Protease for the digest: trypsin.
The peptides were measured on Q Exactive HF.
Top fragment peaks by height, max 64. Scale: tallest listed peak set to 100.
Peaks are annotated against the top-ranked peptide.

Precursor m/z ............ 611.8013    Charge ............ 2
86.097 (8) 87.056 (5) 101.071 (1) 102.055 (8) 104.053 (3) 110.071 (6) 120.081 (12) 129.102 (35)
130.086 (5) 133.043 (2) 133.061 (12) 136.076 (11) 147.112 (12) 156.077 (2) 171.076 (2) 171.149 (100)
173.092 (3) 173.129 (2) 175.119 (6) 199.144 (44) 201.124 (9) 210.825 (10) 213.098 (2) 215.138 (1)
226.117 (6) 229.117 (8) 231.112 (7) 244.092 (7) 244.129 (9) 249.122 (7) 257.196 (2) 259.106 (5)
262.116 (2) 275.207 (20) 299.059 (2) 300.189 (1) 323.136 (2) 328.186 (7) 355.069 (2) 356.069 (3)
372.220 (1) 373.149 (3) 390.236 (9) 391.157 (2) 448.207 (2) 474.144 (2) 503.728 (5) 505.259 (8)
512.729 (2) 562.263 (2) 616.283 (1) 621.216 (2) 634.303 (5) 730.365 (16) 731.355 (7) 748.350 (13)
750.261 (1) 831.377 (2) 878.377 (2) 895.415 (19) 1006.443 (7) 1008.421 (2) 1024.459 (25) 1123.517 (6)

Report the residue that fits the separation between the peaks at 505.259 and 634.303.
The two peaks differ by 129.044; this matches glutamate (E), residue mass 129.043.

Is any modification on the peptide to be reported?
No, nothing to report.

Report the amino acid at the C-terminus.
K, lysine.

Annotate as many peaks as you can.
147.112 y1+ +K | 275.207 y2+ +K | 390.236 y3+ +D | 505.259 y4+ +D | 634.303 y5+ +E | 748.350 y6+ +N | 895.415 y7+ +F | 448.207 y7++ | 1024.459 y8+ +E | 512.729 y8++ | 1123.517 y9+ +V | 562.263 y9++ | 199.144 b2+ +VV | 328.186 b3+ +E | 129.102 y1-H2O+ | 130.086 y1-NH3+ | 257.196 y2-H2O+ | 372.220 y3-H2O+ | 616.283 y5-H2O+ | 878.377 y7-NH3+ | 1006.443 y8-H2O+ | 503.728 y8-H2O++ | 171.149 a2+ | 300.189 a3+ | 201.124 int VE-CO | 229.117 int VE | 244.092 int NE | 244.129 int DK | 262.116 int FN | 373.149 int EFN-H2O | 391.157 int EFN | 474.144 int NEDD | 87.056 imm N | 102.055 imm E | 120.081 imm F

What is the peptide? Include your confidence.
VVEFNEDDKK - firm, 99%

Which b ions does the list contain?
b2 and b3.

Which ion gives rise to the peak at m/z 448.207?
The peak at m/z 448.207 is y7++: the last 7 residues (FNEDDKK), charge 2+.